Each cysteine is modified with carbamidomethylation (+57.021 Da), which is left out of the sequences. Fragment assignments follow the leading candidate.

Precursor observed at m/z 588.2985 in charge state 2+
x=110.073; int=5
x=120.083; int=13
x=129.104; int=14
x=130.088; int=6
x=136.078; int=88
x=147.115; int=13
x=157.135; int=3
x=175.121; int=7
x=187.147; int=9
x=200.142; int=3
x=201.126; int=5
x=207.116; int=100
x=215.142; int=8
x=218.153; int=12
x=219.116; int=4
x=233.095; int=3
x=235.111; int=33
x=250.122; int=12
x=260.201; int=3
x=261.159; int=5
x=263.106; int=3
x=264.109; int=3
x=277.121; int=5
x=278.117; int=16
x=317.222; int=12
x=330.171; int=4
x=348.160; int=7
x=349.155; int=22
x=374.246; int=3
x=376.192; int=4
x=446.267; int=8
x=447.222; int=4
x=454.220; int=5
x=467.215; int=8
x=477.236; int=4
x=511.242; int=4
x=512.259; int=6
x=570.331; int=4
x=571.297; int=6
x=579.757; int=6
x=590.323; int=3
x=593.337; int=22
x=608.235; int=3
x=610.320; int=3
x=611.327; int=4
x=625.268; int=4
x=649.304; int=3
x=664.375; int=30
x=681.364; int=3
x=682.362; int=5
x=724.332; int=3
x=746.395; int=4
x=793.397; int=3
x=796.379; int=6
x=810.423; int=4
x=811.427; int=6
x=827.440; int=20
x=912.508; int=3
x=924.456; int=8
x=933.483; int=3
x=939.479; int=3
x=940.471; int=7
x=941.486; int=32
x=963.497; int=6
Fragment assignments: 147.115 y1, 218.153 y2, 317.222 y3, 446.267 y4, 593.337 y5, 664.375 y6, 827.440 y7, 941.486 y8, 235.111 b2, 349.155 b3, 129.104 y1-H2O, 130.088 y1-NH3, 200.142 y2-H2O, 201.126 y2-NH3, 924.456 y8-NH3, 207.116 a2, 219.116 int(AF), 250.122 int(YN-CO), 277.121 int(FE), 278.117 int(YN), 348.160 int(AFE), 376.192 int(FEV), 120.083 immonium F, 136.078 immonium Y
Assignment: AYNYAFEVAK
Probability correct: 0.99
Chemical formula: C56H78N12O16
Share of listed intensity explained: 73%
Backbone bonds with an ion: 8 of 9
Taxon: Carnobacterium divergens

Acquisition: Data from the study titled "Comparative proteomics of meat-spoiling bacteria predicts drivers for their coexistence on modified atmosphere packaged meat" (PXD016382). Conditions of this sample: material: bacterial cells; medium: meat simulation medium; time: exponential growth phase. Digestion of the proteins employed trypsin. MS/MS on Q Exactive HF-X, fragmentation by HCD.